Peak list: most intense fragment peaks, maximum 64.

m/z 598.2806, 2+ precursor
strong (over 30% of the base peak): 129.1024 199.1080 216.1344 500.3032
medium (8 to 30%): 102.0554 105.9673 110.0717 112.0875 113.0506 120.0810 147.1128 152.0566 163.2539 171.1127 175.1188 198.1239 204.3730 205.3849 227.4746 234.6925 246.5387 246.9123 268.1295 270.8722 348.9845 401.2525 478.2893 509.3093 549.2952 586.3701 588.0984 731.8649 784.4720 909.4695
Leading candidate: TPS[Phospho]FLKKS[Phospho]K
Certainty: fairly high
Not ruled out: T[Phospho]PSFLKKS[Phospho]K, very low
Monoisotopic mass: 1194.5451 Da; Intensity explained: 45%; Cleavages seen: 2 of 8; Precursor neutral mass: 1194.547 Da; Order taken from the database: T1-P2, S3-S8
Fragment annotation (top candidate): {"F immonium": 120.0810, "y1-H2O": 129.1024, "y1": 147.1128, "a2": 171.1127, "b2": 199.1080, "y2-H3PO4": 216.1344, "b3-H3PO4": 268.1295, "precursor-H3PO4 2+": 549.2952, "b7-H3PO4": 784.4720}

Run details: The material is from Homo sapiens. The sample: material: cultured cells (cell line). MS instrument: Q Exactive HF.